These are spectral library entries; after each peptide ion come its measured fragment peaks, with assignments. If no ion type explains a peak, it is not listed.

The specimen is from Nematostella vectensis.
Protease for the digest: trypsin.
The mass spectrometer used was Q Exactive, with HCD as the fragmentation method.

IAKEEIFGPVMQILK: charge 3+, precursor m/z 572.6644
#1 120.081[100] "imm F"
#2 127.087[16] "GP-28 internal"
#3 129.102[45] "y1-18"
#4 130.086[13] "y1-17"
#5 147.113[22] "y1"
#6 155.082[18] "GP internal"
#7 157.134[7] "a2"
#8 169.134[28] "PV-28 internal"
#9 185.128[6] "b2"
#10 197.129[17] "PV internal"
#11 199.180[7] "IL-28 internal"
#12 200.139[6] "AK internal"
#13 227.175[5] "IL internal"
#14 240.134[5] "KE-18 internal"
#15 242.150[11] "QI internal"
#16 254.149[7] "GPV internal"
#17 258.146[7] "KE internal"
#18 259.092[7] "EE internal"
#19 260.106[15] "MQ internal"
#20 260.197[19] "y2"
#21 354.165[7] "EEI-18 internal"
#22 359.174[6] "VMQ internal"
#23 372.176[9] "EEI internal"
#24 373.188[14] "MQI internal"
#25 373.279[10] "y3"
#26 414.754[47] "y7^2"
#27 443.265[6] "y8^2"
#28 456.226[14] "PVMQ internal"
#29 500.273[9] "KEEI internal"
#30 501.338[11] "y4"
#31 569.311[11] "PVMQI internal"
#32 632.380[50] "y5"
#33 656.396[5] "a6"
#34 666.381[5] "b6-18"
#35 684.393[23] "b6"
#36 731.454[30] "y6"
#37 828.499[29] "y7"
#38 885.523[37] "y8"
#39 888.483[9] "b8"
#40 1032.591[8] "y9"
Estimated confidence: 99%